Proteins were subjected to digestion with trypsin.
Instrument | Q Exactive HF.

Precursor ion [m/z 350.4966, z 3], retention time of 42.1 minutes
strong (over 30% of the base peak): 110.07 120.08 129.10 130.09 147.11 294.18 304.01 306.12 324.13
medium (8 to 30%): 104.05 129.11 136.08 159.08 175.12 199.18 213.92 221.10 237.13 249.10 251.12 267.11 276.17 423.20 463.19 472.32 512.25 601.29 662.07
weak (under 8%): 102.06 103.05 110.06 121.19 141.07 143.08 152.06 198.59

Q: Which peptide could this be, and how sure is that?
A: {"GEHVDSMFK": "99%"}

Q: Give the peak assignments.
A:
* 120.08 = imm F
* 129.10 = y1-18
* 147.11 = y1
* 110.07 = imm H
* 294.18 = y2
* 130.09 = y1-17
* 324.13 = b3
* 306.12 = b3-18
* 249.10 = internal EH-18
* 104.05 = imm M
* 267.11 = internal EH
* 237.13 = internal HV
* 423.20 = b4
* 512.25 = y4
* 276.17 = y2-18
* 159.08 = a2
* 102.06 = imm E